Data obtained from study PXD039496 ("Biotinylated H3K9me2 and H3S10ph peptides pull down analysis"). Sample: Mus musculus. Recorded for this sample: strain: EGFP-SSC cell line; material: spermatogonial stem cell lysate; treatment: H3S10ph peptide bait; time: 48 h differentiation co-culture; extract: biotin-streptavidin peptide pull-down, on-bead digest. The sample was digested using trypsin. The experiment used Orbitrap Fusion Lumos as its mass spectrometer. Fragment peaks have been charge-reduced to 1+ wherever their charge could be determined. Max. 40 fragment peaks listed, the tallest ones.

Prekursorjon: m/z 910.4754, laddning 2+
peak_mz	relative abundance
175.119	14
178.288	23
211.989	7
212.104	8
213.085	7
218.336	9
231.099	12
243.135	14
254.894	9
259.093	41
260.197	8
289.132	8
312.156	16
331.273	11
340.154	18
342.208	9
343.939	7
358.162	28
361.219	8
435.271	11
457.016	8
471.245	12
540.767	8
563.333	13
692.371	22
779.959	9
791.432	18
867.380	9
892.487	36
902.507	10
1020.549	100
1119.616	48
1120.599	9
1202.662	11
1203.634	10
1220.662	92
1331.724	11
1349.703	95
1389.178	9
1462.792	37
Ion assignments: y1 = 175.119; y3 = 435.271; y4 = 563.333; y5 = 692.371; y7 = 892.487; y8 = 1020.549; y9 = 1119.616; y10 = 1220.662; y11 = 1349.703; y12 = 1462.792; b2 = 259.093; b3 = 358.162; b4 = 471.245; y10-H2O = 1202.662; y10-NH3 = 1203.634; b3-H2O = 340.154; a2 = 231.099; internal LE = 243.135
Assignment: EEVLETVQTVEQFLR
Assignment confidence: firm, 99%
Could also be: none
Modified residues: none | Monoisotopic mass: 1818.9363 Da | Precursor error: -0.1 ppm | Explained intensity: 74% | Bonds covered: 11 of 14 | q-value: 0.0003 | Source protein: 2'-5'-oligoadenylate synthase-like protein 1 (Oasl1, Q8VI94) | Protein positions: 31-45 | Organism: Mus musculus | Measured neutral mass: 1818.936 Da | Residues whose order the peaks leave open: T9-V10, F13-L14